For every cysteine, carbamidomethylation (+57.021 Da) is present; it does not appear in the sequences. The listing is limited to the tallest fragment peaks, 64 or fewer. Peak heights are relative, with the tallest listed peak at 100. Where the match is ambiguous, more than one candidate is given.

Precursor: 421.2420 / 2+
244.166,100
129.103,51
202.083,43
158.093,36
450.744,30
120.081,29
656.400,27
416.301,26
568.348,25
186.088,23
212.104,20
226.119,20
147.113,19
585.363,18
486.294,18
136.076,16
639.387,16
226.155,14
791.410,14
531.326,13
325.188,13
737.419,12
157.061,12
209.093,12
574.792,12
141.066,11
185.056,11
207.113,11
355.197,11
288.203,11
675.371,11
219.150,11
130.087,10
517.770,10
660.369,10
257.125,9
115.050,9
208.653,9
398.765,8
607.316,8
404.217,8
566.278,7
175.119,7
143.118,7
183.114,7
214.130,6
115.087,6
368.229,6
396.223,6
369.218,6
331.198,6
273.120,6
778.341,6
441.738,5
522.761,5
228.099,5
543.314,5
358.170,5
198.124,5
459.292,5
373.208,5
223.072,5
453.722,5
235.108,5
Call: NAAVLEPK
Certainty: 0.99
PTMs: none
Calculated mass: 840.4705 Da
Precursor error: -1.3 ppm
Intensity explained: 38%
Bond coverage: 6 of 7
Measured neutral mass: 840.469 Da
Peak identities: {"147.113": "y1", "244.166": "y2", "373.208": "y3", "486.294": "y4", "585.363": "y5", "656.400": "y6", "186.088": "b2", "257.125": "b3", "129.103": "y1-H2O", "130.087": "y1-NH3", "226.155": "y2-H2O", "355.197": "y3-H2O", "158.093": "a2"}

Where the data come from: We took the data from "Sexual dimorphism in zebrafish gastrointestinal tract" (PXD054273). The sample derives from Danio rerio. Sample conditions: material: gastrointestinal tract. Proteolytic enzyme: trypsin. Mass spectrometer Q Exactive HF, fragmentation HCD.